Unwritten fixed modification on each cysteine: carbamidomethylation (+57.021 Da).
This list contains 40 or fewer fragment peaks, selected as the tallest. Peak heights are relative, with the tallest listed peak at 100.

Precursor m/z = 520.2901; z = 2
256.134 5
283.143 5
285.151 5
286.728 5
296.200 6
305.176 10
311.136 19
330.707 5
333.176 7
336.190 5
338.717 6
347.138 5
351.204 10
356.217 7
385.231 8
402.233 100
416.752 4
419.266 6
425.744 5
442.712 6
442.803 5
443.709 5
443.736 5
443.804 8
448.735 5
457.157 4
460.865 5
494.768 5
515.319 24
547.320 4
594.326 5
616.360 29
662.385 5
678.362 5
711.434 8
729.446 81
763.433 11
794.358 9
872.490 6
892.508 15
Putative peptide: FYLTLPGTK
Probability correct: 0.99
Molecular formula: C51H78N10O13; Calculated mass: 1038.5750 Da; Intensity explained: 63%; Bond coverage: 6 of 8; Source protein: Dedicator of cytokinesis 5 (DOCK5, A0A3Q1MC59); Residues: 584-592; Protein's organism: Bos taurus; Observed mass: 1038.566 Da; Order not fixed by the main ion series: G7-K9
Fragment ions: a2 (283.143); y3 (305.176); b2 (311.136); y7-H2O++ (356.217); y4 (402.233); y5 (515.319); y6 (616.360); y7-H2O (711.434); y7 (729.446); y8 (892.508)

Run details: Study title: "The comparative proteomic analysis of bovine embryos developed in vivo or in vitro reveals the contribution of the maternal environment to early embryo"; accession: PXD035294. Sample origin: Bos taurus. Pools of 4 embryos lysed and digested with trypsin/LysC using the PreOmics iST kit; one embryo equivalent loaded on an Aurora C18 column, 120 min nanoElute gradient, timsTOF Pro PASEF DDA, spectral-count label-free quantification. Proteolytic enzyme: trypsin. Acquisition was done on timsTOF.